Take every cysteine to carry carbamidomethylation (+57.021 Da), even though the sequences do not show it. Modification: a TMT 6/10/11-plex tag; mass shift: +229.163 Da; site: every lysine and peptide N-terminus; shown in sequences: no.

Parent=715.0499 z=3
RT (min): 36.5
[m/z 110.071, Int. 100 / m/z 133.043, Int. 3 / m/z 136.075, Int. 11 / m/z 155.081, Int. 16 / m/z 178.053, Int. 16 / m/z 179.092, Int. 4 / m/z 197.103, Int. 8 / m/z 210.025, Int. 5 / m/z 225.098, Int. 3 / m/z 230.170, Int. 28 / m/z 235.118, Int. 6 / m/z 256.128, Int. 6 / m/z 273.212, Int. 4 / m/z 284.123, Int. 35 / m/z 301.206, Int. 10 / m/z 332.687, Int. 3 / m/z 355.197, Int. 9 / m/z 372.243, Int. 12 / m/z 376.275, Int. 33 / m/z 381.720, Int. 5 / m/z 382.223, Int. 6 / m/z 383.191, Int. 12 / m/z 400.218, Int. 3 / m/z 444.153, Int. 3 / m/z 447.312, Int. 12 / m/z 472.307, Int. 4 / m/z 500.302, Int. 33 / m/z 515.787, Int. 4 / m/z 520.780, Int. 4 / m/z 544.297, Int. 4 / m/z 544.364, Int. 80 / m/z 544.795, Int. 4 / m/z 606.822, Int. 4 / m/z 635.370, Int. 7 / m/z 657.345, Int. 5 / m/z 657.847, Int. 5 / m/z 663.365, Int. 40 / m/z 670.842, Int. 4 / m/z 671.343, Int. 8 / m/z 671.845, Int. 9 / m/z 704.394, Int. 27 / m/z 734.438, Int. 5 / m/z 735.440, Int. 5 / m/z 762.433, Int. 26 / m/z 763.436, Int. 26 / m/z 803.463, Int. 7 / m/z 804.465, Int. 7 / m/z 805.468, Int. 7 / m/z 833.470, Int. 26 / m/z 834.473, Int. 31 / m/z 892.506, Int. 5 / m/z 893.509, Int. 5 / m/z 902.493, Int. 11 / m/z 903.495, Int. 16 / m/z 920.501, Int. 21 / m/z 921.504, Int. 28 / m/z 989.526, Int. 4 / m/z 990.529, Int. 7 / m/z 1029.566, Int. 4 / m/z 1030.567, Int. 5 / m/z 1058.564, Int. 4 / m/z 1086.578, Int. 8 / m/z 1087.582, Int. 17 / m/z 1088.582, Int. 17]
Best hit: AAQYVASHPGEVCPAK
Chance of being right: 0.99
Not ruled out: none
Chemical formula: C89[13C]8H153N23[15N]2O27S | Calculated mass: 2142.1298 Da | Explained intensity: 68% | Cleavages seen: 14 of 15 | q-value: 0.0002 | Neutral mass: 2142.128 Da | Order not fixed by the main ion series: G10-E11
Fragment assignments:
[m/z 110.071, Int. 100 "imm. H" / m/z 133.043, Int. 3 "imm. C(cam)" / m/z 136.075, Int. 11 "imm. Y" / m/z 155.081, Int. 16 "int PG" / m/z 178.053, Int. 16 "?" / m/z 179.092, Int. 4 "?" / m/z 197.103, Int. 8 "int SH-28" / m/z 210.025, Int. 5 "?" / m/z 225.098, Int. 3 "int SH" / m/z 230.170, Int. 28 "cleaved tag" / m/z 235.118, Int. 6 "int HP" / m/z 256.128, Int. 6 "?" / m/z 273.212, Int. 4 "a(1)" / m/z 284.123, Int. 35 "int PGE" / m/z 301.206, Int. 10 "b(1)" / m/z 332.687, Int. 3 "?" / m/z 355.197, Int. 9 "?" / m/z 372.243, Int. 12 "b(2)" / m/z 376.275, Int. 33 "y(1)" / m/z 381.720, Int. 5 "?" / m/z 382.223, Int. 6 "?" / m/z 383.191, Int. 12 "int PGEV" / m/z 400.218, Int. 3 "?" / m/z 444.153, Int. 3 "?" / m/z 447.312, Int. 12 "y(2)" / m/z 472.307, Int. 4 "a(3)" / m/z 500.302, Int. 33 "b(3)" / m/z 515.787, Int. 4 "?" / m/z 520.780, Int. 4 "?" / m/z 544.297, Int. 4 "?" / m/z 544.364, Int. 80 "y(3)" / m/z 544.795, Int. 4 "?" / m/z 606.822, Int. 4 "?" / m/z 635.370, Int. 7 "a(4)" / m/z 657.345, Int. 5 "?" / m/z 657.847, Int. 5 "?" / m/z 663.365, Int. 40 "b(4)" / m/z 670.842, Int. 4 "b(11)^2" / m/z 671.343, Int. 8 "?" / m/z 671.845, Int. 9 "?" / m/z 704.394, Int. 27 "y(4)" / m/z 734.438, Int. 5 "a(5)" / m/z 735.440, Int. 5 "?" / m/z 762.433, Int. 26 "b(5)" / m/z 763.436, Int. 26 "?" / m/z 803.463, Int. 7 "y(5)" / m/z 804.465, Int. 7 "?" / m/z 805.468, Int. 7 "?" / m/z 833.470, Int. 26 "b(6)" / m/z 834.473, Int. 31 "?" / m/z 892.506, Int. 5 "a(7)" / m/z 893.509, Int. 5 "a(7) M+1" / m/z 902.493, Int. 11 "b(7)-18" / m/z 903.495, Int. 16 "?" / m/z 920.501, Int. 21 "b(7)" / m/z 921.504, Int. 28 "?" / m/z 989.526, Int. 4 "y(7)" / m/z 990.529, Int. 7 "?" / m/z 1029.566, Int. 4 "?" / m/z 1030.567, Int. 5 "?" / m/z 1058.564, Int. 4 "?" / m/z 1086.578, Int. 8 "y(8)" / m/z 1087.582, Int. 17 "?" / m/z 1088.582, Int. 17 "?"]

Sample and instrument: Enzyme used for proteolysis: trypsin.